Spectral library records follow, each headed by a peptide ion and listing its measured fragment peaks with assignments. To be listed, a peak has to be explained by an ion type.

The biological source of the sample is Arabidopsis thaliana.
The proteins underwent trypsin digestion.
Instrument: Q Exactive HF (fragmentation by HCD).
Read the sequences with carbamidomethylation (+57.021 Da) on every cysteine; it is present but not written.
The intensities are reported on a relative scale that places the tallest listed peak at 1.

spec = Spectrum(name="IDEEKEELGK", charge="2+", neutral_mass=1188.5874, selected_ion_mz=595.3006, mz=np.array([102.055, 129.102, 130.086, 147.112, 201.123, 204.134, 229.118, 317.216, 472.241, 538.758, 575.300, 832.438, 961.481, 1076.505]), ab=np.array([0.22, 1.00, 0.08, 0.22, 0.22, 0.49, 0.46, 0.12, 0.18, 0.43, 0.14, 0.13, 0.19, 0.34]), assignment=["imm E", "y1-H2O", "y1-NH3", "y1", "a2", "y2", "b2", "y3", "y8-H2O++", "y9++", "y5", "y7", "y8", "y9"])
How sure: 99%